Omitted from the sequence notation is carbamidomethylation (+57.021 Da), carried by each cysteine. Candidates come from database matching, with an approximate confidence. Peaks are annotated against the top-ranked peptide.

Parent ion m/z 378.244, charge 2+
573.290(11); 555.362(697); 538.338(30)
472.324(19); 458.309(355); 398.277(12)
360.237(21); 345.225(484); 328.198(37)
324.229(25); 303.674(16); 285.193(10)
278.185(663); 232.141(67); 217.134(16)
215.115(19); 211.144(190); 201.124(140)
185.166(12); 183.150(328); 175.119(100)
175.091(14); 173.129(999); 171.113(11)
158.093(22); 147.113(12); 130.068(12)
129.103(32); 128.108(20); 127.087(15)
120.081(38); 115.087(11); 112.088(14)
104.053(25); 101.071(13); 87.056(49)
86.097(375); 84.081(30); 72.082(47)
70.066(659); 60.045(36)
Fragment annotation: 173.13 a(2)+, 555.36 y(5)+, 278.19 y(5)++, 70.07 immonium P, 345.23 y(3)+, 86.10 immonium L/I, 458.31 y(4)+, 183.15 int. LP-CO, 211.14 int. LP, 201.12 b(2)+, 175.12 y(1)+, 232.14 y(2)+, 328.20 y(3)-NH3+, 60.05 a(1)+, 538.34 y(5)-NH3+, 324.23 int. LPL, 158.09 y(1)-NH3+, 215.12 y(2)-NH3+, 112.09 immonium R-NH3, 171.11 int. LG
Possible sequences: {"SLPLLGR": 0.98}
PTMs: none | Explained intensity: 92% | Backbone bonds with an ion: 5 of 6 | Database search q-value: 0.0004 | Observed mass: 754.473 Da

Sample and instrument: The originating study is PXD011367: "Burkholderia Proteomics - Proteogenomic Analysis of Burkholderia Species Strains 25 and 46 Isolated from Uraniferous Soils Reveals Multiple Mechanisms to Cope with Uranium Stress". The sample material stems from Burkholderia sp. H5.7(2011). Experimental condition: strain: SRS-46; genome: SAMN08567954; material: cells; treatment: untreated (no uranium); dose: 0 µM uranium; time: 1 day; medium: 4 M medium with 0.04% yeast extract. Digestion enzyme: trypsin. MS/MS acquired on Q Exactive.